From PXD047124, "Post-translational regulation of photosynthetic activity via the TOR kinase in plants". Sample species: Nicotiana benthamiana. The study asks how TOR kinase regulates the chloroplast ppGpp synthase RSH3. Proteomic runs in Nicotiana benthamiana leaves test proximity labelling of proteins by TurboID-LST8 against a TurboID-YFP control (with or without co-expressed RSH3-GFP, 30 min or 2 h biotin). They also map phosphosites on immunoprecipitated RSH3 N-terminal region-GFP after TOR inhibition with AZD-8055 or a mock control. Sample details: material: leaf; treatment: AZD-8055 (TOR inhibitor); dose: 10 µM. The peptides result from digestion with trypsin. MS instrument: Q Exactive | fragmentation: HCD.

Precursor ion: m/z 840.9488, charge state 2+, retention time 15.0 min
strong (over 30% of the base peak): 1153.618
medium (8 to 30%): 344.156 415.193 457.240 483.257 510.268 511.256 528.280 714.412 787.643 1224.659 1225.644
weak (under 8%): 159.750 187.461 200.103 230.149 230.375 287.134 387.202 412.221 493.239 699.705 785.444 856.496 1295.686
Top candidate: IGSQAAPAEAAPAKEAAK
Estimated probability: 0.90
Mods: none | Molecular formula: C72H121N21O25 | Calculated mass: 1679.8842 Da | Mass error: -0.7 ppm | Bonds covered: 6 of 17 | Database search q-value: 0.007 | Protein match: Elongation factor 1-beta (LOC107759618, A0A1S3WZX1) | Location: 79-96 | Order not shown by the fragments: I1-Q4, P7-E9, P12-K18
Assigned peaks: 714.412 (y7) | 785.444 (y8) | 856.496 (y9) | 1153.618 (y12) | 1224.659 (y13) | 1295.686 (y14) | 457.240 (b5) | 528.280 (b6) | 510.268 (b6-18) | 511.256 (b6-17) | 230.149 (a3) | 200.103 (internal QA) | 287.134 (internal SQA) | 344.156 (internal GSQA)